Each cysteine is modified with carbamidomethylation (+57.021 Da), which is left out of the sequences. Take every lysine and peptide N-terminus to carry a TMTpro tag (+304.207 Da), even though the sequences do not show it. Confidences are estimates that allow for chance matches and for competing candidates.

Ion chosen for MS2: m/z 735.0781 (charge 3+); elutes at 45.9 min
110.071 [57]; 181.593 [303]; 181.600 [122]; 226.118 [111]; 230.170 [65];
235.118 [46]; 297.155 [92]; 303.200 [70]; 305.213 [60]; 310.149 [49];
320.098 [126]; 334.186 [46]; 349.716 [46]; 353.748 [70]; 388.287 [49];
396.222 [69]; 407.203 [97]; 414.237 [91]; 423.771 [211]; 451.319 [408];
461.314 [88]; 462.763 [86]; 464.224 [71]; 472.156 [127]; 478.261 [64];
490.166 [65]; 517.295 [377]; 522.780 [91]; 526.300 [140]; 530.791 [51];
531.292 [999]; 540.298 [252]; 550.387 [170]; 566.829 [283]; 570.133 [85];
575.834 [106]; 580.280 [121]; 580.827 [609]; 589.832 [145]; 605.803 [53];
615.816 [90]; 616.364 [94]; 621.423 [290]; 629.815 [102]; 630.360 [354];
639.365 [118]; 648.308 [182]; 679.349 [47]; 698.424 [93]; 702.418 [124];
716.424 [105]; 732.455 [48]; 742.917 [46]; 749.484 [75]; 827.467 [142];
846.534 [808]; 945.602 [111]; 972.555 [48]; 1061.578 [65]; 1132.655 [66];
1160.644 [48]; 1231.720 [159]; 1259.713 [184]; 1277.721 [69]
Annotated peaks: 451.32 y1, 550.39 y2, 621.42 y3, 749.48 y4, 846.53 y5, 423.77 y5(2+), 945.60 y6, 461.31 b1, 580.28 b7(2+), 629.82 b8(2+), 679.35 b9(2+), 732.46 y4-17, 698.42 b4-98, 349.72 b4-98(2+), 827.47 b5-98, 414.24 b5-98(2+), 462.76 b6-98(2+), 1061.58 b7-98, 531.29 b7-98(2+), 1160.64 b8-98, 580.83 b8-98(2+), 1259.71 b9-98, 630.36 b9-98(2+), 742.92 b11-98(2+), 702.42 prec-98(3+), 226.12 internal PQ, 235.12 internal PH, 297.16 internal PQA, 334.19 internal PHV, 396.22 internal VPQA, 110.07 immonium H, 305.21 whole tag
Best match: RPAS[+79.9663]EPHVVPQAVK
Confidence: near certain, 99%
Modified residues: phosphorylation on S4; Chemical formula: C83[13C]14H162N23[15N]4O28P; Calculated mass: 2202.2171 Da; Error: -2.1 ppm; Protein match: Titin (Ttn, A2ASS6); Protein positions: 753-766; Species: Mus musculus

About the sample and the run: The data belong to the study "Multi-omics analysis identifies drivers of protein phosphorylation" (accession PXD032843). Sample organism: Mus musculus. Sample details: strain: Collaborative Cross strains (mixed in multiplex); material: heart; treatment: fasted 6 hours; extract: Fe-NTA phosphopeptide enrichment; multiplexed samples: male and female mice of 58 Collaborative Cross strains plus pooled reference. The digest was prepared with trypsin. Fragmentation | HCD.